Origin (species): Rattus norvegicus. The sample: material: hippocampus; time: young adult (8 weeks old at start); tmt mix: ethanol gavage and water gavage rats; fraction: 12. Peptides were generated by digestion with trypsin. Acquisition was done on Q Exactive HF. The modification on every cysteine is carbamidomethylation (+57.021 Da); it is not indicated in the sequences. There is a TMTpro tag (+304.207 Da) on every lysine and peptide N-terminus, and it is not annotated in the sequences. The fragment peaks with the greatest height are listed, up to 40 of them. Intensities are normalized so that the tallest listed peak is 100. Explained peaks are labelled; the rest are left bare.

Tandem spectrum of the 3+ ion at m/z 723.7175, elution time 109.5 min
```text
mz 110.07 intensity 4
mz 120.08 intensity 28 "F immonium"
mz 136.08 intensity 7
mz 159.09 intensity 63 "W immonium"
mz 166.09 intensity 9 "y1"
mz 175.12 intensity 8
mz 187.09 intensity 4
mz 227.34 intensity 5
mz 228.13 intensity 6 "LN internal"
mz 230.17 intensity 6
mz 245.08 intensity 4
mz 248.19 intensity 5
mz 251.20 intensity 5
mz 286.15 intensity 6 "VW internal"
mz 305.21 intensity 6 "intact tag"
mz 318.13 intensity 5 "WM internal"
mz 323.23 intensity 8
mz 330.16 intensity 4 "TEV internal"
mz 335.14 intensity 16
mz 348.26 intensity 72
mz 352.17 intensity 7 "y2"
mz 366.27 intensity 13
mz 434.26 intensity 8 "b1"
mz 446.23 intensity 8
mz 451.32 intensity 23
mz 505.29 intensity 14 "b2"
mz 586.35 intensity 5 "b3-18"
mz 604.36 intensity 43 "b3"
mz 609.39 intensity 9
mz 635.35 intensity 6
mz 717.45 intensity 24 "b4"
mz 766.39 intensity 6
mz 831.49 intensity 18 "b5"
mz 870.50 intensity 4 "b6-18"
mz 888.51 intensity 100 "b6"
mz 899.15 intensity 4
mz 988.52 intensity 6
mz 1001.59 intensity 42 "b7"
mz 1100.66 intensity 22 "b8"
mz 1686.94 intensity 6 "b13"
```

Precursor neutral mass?
Evaluating 3 × (m/z − 1.00728) gives 2168.131 Da.

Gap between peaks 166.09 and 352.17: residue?
The residue matching the gap of 186.08 is tryptophan (W), residue mass 186.08.

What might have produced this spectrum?
EAVLNGLVATEVWMWF
Match confidence: 99%
Lower-ranked matches: none